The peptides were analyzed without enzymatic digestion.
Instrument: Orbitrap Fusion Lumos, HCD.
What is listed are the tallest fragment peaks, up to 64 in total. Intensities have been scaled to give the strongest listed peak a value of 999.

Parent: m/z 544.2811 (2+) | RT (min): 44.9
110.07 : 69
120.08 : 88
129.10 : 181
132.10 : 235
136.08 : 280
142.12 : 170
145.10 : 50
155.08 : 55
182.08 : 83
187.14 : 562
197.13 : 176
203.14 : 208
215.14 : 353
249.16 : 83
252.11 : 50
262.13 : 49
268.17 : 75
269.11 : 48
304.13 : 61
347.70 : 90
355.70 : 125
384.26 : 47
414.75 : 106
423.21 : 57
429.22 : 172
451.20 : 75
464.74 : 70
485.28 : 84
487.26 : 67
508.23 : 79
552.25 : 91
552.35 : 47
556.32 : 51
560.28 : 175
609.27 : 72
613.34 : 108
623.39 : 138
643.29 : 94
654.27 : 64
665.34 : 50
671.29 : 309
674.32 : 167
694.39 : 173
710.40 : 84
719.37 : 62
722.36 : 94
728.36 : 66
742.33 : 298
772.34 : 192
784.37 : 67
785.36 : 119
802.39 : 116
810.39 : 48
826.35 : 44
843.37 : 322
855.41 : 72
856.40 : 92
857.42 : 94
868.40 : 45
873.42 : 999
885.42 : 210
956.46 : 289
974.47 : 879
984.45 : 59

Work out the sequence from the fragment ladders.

Precursor at m/z 544.2811 and 2+, hence neutral mass 1086.548 Da.

The y ladder begins at 19.018 (water plus a proton) and is read from the C-terminus:
y1 132.10: +113.08 = L/I
y2 203.14: +71.04 = A
y ion 560.28: +357.14 = a gap of unknown composition
y ion 674.32: +114.04 = N
y ion 802.39: +128.07 = Q
y ion 873.42: +71.03 = A
y ion 974.47: +101.05 = T
From the final y ion to the full peptide (MH+): 113.08 = L/I

b ladder from the N-terminus, baseline proton = 1.007:
b2 215.14: +214.13 = a gap (could be L/I + T, in either order)
b ion 665.34: +450.20 = a gap of unknown composition
b ion 722.36: +57.02 = G
b ion 885.42: +163.06 = Y
b ion 956.46: +71.04 = A
Between the last b ion and the whole peptide (MH+ - H2O): 113.08 = L/I

Between the cleavages of b 665.34 and y 560.28, by the precursor mass: 137.06 = H

It matches ITAQNHGYAL, which is 1086.546 Da by calculation. The mass differences alone cannot distinguish L from I.

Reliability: almost certain
Peak identities:
y1	132.10
y2	203.14
y5	560.28
y6	674.32
y7	802.39
y8	873.42
y9	974.47
b2	215.14
b6	665.34
b7	722.36
b8	885.42
b9	956.46
y7-NH3	785.36
y8-NH3	856.40
b2-H2O	197.13
b3-H2O	268.17
b8-NH3	868.40
a2	187.14
a8	857.42
NH internal	252.11
AQNH internal	451.20
imm. H	110.07
imm. Y	136.08